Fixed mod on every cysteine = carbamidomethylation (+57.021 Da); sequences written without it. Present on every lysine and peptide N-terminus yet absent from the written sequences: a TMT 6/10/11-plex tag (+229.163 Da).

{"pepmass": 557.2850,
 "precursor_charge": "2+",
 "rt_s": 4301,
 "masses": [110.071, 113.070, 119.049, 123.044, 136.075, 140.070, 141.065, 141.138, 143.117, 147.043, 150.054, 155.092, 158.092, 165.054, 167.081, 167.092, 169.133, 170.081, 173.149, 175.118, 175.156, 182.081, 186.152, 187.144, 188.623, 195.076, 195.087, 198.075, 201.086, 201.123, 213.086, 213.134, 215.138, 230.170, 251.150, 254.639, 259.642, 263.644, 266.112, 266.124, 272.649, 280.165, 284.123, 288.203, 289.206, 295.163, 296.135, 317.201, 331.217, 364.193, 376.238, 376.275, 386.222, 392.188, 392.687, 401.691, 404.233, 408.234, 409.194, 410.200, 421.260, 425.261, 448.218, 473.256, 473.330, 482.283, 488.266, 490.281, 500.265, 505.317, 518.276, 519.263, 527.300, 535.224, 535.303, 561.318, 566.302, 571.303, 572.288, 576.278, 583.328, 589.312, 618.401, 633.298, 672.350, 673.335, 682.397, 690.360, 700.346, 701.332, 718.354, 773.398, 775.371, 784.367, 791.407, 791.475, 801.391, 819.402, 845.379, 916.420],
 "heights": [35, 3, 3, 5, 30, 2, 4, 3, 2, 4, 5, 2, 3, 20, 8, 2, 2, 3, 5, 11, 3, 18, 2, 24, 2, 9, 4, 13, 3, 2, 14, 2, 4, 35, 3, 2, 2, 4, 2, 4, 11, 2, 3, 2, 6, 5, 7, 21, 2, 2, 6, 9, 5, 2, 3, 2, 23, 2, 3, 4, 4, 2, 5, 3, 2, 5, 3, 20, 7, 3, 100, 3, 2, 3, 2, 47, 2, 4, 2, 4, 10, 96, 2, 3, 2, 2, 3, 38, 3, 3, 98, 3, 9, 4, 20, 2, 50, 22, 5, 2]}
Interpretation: SSNAETLY [99%]
Mods: only the fixed ones
Error: +0.2 ppm
Backbone bonds with an ion: 7 of 7
From protein: Proteasome activator complex subunit 3 (PSME3, P61289)
Protein positions: 247-254
Taxon: Homo sapiens
Measured neutral mass: 1112.555 Da
Residues the ladder does not order: none
Identified fragments:
| m/z | ion |
|---|---|
| 182.081 | y(1) |
| 295.163 | y(2) |
| 317.201 | b(1) |
| 404.233 | b(2) |
| 518.276 | b(3) |
| 589.312 | b(4) |
| 718.354 | b(5) |
| 819.402 | b(6) |
| 386.222 | b(2)-H2O |
| 500.265 | b(3)-H2O |
| 571.303 | b(4)-H2O |
| 572.288 | b(4)-NH3 |
| 700.346 | b(5)-H2O |
| 701.332 | b(5)-NH3 |
| 801.391 | b(6)-H2O |
| 289.206 | a(1) |
| 376.238 | a(2) |
| 490.281 | a(3) |
| 561.318 | a(4) |
| 690.360 | a(5) |
| 791.407 | a(6) |
| 187.144 | internal-TL-CO |
| 201.086 | internal-AE |
| 215.138 | internal-TL |
| 136.075 | imm. Y |
| 230.170 | tag ion |

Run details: The biological material was derived from Homo sapiens. Sample conditions: strain: HuCCT1; material: biliary tract cancer cells; extract: whole proteome. The proteins had been digested by trypsin. The measurements were made on Q Exactive.